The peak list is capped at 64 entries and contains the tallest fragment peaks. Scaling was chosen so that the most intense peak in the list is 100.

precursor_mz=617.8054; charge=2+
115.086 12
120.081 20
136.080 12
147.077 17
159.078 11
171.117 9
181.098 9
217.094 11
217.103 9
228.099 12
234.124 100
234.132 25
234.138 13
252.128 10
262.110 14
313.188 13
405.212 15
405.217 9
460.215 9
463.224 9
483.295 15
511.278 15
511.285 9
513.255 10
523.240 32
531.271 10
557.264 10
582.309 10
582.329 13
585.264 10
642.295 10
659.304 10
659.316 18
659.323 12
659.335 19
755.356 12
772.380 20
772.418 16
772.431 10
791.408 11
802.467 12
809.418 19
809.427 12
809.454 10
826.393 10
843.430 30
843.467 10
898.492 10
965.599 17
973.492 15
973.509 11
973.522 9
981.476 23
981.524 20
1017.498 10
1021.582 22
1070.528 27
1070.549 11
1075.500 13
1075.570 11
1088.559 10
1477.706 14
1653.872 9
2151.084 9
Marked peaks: 147.077: y2 +AG; 973.492: y12; 460.215: b4; 659.316: b7 +AAG; 843.430: b9 +LA; 1017.498: b11 +SS; 513.255: b5-18; 585.264: b6-17; 642.295: b7-17; 826.393: b9-17; 1070.528: b12-18; 234.124: a2; 313.188: int. AAGL; 511.285: int. PTAAGL; 120.081: F immonium
Candidate: NFPTAAGLASSAAG [probable]
Formula: C53H83N15O19 | Error: -2.2 ppm | Matched intensity: 32% | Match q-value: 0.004 | Observed mass: 1233.596 Da | Stretches of unproven order: N1-F2, P3-T4, A5-G7, L8-A9, A13-G14

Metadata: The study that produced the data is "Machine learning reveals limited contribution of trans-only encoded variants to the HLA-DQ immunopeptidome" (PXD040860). The specimen is from Homo sapiens. Recorded for this sample: run type: fraction series; strain: IHW09090; material: HLA-homozygous B lymphoblastoid cells; medium: RPMI with 15% fetal bovine serum and sodium pyruvate; extract: HLA-DQ-bound peptides (SPVL3 antibody affinity eluate); fraction: RP-HPLC fraction 20. Keep in mind that nobody digested this sample with a protease before measuring it. These spectra were measured on TripleTOF 5600.